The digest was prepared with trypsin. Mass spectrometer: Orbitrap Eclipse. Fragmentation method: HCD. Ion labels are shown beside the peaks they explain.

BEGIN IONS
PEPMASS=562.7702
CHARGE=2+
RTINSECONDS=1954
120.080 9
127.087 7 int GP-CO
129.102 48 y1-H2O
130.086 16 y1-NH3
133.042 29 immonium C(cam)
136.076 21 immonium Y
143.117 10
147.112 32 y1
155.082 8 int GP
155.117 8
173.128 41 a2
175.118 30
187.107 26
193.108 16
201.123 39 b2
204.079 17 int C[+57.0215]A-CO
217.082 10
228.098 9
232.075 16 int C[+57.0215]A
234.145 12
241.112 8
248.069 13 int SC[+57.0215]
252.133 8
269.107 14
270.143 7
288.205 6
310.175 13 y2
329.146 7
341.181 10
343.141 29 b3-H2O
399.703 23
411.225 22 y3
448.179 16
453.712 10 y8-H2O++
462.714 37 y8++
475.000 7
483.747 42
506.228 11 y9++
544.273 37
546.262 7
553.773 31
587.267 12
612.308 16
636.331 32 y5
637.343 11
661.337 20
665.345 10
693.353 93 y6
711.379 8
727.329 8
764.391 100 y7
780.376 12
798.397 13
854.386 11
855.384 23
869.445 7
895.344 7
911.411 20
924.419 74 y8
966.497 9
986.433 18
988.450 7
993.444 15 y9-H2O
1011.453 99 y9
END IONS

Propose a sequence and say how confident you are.
ISC[+57.0215]AGPQTYK (prob. 99%)

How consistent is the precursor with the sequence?
The m/z should be 562.7739 in theory, so the error is -6.5 ppm.

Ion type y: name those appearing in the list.
y1, y2, y3, y5, y6, y7, y8 and y9.

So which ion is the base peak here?
The peak at m/z 764.391 is assigned to y7, which represents the last 7 residues (AGPQTYK), charge 1+.